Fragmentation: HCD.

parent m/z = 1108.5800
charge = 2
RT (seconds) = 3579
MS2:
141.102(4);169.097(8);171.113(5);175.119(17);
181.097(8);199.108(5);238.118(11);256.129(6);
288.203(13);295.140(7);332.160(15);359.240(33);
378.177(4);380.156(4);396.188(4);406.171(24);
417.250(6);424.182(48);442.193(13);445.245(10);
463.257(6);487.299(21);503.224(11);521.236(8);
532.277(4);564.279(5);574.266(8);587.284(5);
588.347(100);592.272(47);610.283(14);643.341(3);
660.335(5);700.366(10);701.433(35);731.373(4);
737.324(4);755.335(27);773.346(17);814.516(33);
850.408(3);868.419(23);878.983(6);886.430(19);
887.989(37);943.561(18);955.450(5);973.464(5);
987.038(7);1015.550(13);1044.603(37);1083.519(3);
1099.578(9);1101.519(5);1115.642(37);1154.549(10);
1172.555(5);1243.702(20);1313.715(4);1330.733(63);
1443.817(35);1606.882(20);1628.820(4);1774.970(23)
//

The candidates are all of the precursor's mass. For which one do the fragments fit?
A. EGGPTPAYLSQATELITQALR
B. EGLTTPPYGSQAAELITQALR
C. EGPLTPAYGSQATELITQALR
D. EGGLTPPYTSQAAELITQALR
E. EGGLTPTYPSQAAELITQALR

A, EGGPTPAYLSQATELITQALR. Totals of matched b and y ions: 26 for A, 10 for B, 18 for C, 11 for D and 11 for E.

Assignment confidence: 99%
Assignments: [(141.10, "internal-PA-CO"), (169.10, "internal-PA"), (171.11, "internal-PT-CO"), (175.12, "y1+"), (181.10, "internal-PT-H2O"), (199.11, "internal-PT"), (238.12, "internal-GPT-H2O"), (256.13, "internal-GPT"), (288.20, "y2+"), (332.16, "internal-PAY"), (359.24, "y3+"), (424.18, "b5-H2O+"), (442.19, "b5+"), (445.25, "internal-PAYL"), (487.30, "y4+"), (521.24, "b6-H2O+"), (532.28, "internal-PAYLS"), (588.35, "y5+"), (592.27, "b7-H2O+"), (610.28, "b7+"), (643.34, "internal-PTPAYL"), (660.34, "internal-PAYLSQ"), (701.43, "y6+"), (755.34, "b8-H2O+"), (773.35, "b8+"), (814.52, "y7+"), (868.42, "b9-H2O+"), (878.98, "y16-H2O++"), (886.43, "b9+"), (887.99, "y16++"), (943.56, "y8+"), (955.45, "b10-H2O+"), (973.46, "b10+"), (987.04, "y18++"), (1015.55, "y19++"), (1044.60, "y9+"), (1083.52, "b11-H2O+"), (1099.58, "parent-H2O++"), (1101.52, "b11+"), (1115.64, "y10+"), (1154.55, "b12-H2O+"), (1172.56, "b12+"), (1243.70, "y11+"), (1313.72, "y12-NH3+"), (1330.73, "y12+"), (1443.82, "y13+"), (1606.88, "y14+"), (1628.82, "b16+"), (1774.97, "y16+")]